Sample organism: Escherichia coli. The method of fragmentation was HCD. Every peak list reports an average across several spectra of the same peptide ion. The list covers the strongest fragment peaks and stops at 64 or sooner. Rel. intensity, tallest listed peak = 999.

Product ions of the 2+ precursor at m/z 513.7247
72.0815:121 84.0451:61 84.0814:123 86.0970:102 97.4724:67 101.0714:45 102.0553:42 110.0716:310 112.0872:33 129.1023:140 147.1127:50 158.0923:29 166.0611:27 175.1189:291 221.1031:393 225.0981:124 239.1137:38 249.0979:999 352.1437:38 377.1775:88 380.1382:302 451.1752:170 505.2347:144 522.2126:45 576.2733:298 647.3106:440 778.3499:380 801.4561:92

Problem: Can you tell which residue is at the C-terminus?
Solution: Arginine, written R.

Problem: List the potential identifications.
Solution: Q(pyro)HMAAQSDR (confidence 99%)

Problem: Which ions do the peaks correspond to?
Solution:
mz,ion
84.0451,a1
101.0714,imm. Q
110.0716,imm. H
112.0872,imm. R-NH3
158.0923,y1-NH3
175.1189,y1
221.1031,a2
249.0979,b2
352.1437,a3
377.1775,y3
380.1382,b3
451.1752,b4
505.2347,y4
522.2126,b5
576.2733,y5
647.3106,y6
778.3499,y7

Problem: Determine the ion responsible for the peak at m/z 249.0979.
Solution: m/z 249.0979, ion b2, the first 2 residues (QH), charge 1+.

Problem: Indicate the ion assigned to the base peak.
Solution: The peak at m/z 249.0979 is assigned to b2, which represents the first 2 residues (QH), charge 1+.